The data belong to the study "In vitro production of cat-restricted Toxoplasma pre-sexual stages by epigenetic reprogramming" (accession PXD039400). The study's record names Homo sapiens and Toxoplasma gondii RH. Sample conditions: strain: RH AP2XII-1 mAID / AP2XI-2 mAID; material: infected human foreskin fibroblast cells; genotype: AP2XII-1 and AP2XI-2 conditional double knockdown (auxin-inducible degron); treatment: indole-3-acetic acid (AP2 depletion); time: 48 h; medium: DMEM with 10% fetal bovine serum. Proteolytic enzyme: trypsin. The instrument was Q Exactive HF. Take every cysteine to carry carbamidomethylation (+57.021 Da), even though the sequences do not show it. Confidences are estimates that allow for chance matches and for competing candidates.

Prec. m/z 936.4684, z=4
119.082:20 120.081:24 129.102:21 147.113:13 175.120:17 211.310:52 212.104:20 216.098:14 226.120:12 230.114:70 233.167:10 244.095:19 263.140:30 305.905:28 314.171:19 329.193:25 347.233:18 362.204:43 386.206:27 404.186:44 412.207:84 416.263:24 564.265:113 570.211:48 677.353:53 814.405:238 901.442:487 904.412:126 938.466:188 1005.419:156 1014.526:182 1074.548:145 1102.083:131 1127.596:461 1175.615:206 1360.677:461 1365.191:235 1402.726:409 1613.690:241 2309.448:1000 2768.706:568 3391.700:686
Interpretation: TQNTQDQLSPQDEKLQMELLFQLLSHLSDSQK (prob. 90%)
PTMs: none; Precursor mass error: -2.0 ppm; Matched intensity: 28%; Bonds covered: 9 of 31; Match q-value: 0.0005
Matched peaks: 120.08 immonium F; 129.10 y1-H2O; 147.11 y1; 212.10 b2-H2O; 230.11 b2; 362.20 y3; 564.27 y5; 677.35 y6; 814.41 y7; 901.44 y8; 1014.53 y9; 1365.19 b23++; 1402.73 y12